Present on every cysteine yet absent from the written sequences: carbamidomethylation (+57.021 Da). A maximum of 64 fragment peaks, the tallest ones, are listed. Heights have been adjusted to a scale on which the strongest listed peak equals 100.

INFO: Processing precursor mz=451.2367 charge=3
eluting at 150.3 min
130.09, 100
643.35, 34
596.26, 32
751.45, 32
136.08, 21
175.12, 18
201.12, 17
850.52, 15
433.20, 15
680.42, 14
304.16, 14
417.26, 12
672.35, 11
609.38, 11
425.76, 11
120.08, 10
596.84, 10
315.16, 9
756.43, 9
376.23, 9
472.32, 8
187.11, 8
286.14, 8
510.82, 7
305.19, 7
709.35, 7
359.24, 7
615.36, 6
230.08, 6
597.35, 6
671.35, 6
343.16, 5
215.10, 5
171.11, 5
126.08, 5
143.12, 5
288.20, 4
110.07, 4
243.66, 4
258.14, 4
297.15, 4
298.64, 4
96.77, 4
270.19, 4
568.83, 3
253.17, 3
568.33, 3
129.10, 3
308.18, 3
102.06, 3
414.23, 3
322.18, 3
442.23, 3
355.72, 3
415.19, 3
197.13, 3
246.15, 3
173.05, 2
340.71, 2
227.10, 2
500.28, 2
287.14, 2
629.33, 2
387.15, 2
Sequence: LRFPEIYEER
Confidence: 0.99
PTMs: none
Molecular formula: C62H94N16O18
Theoretical neutral mass: 1350.6932 Da
Explained intensity: 33%
Cleavages seen: 7 of 9
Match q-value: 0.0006
Stretches of unproven order: L1-R2, P4-E5
Matched peaks:
102.06: immonium E
120.08: immonium F
136.08: immonium Y
175.12: y1
253.17: b2-17
270.19: b2
298.64: y4(2+)
304.16: y2
322.18: b5(2+)
415.19: y3-18
417.26: b3
433.20: y3
596.26: y4
615.36: a5
643.35: b5
709.35: y5
756.43: b6

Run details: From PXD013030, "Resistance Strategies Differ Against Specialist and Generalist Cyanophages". Proteolysis: trypsin. MS instrument: Q Exactive | fragmentation: HCD.